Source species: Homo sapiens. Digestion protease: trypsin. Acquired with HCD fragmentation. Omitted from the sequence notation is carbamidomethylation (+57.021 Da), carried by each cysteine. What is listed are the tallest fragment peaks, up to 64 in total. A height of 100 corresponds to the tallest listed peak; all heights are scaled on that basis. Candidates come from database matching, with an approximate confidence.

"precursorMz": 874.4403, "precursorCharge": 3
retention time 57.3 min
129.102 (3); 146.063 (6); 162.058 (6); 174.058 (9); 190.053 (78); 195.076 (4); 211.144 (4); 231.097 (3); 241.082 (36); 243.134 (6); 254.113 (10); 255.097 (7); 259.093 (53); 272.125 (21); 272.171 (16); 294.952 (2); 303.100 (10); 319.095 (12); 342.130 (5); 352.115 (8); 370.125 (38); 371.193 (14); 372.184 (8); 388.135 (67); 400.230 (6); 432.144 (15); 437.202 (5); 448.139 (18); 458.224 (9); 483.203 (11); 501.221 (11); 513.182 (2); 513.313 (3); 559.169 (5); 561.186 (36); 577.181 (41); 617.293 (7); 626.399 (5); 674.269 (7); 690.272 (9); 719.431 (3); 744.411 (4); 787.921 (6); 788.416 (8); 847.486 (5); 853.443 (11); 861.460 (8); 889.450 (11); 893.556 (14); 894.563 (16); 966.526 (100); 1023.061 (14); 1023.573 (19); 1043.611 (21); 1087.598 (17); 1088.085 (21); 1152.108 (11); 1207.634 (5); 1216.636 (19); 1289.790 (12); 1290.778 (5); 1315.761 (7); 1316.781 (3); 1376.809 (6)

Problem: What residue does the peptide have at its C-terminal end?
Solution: K (lysine).

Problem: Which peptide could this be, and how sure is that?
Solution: [Acetyl]-M[Oxidation]EEELPLFSGDSGKPVQATLSSLK - 99%

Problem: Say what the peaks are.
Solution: 719.431 -> y7, 847.486 -> y8, 1043.611 -> y10, 1315.761 -> y13, 744.411 -> y15^2, 787.921 -> y16^2, 861.460 -> y17^2, 966.526 -> y19^2, 1023.061 -> y20^2, 1087.598 -> y21^2, 1152.108 -> y22^2, 1216.636 -> y23^2, 190.053 -> b1, 319.095 -> b2, 448.139 -> b3, 577.181 -> b4, 690.272 -> b5, 129.102 -> y1-18, 513.313 -> y10-18^2, 1207.634 -> y23-18^2, 255.097 -> b2-64, 513.182 -> b4-64, 559.169 -> b4-18, 162.058 -> a1, 211.144 -> internal LP, 231.097 -> internal EE-28, 241.082 -> internal EE-18, 243.134 -> internal EL, 259.093 -> internal EE, 370.125 -> internal EEE-18, 388.135 -> internal EEE, 501.221 -> internal EEEL, 617.293 -> internal PLFSGD, 788.416 -> y16^2 iso1

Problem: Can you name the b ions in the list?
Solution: b1, b2, b3, b4 and b5.

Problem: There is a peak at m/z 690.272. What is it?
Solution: mz=690.272; ion=b5; description=the first 5 residues (MEEEL), charge 1+

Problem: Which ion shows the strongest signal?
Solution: The signal at m/z 966.526 corresponds to y19^2, namely the last 19 residues (PLFSGDSGKPVQATLSSLK), charge 2+.

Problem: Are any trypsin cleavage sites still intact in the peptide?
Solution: No missed sites.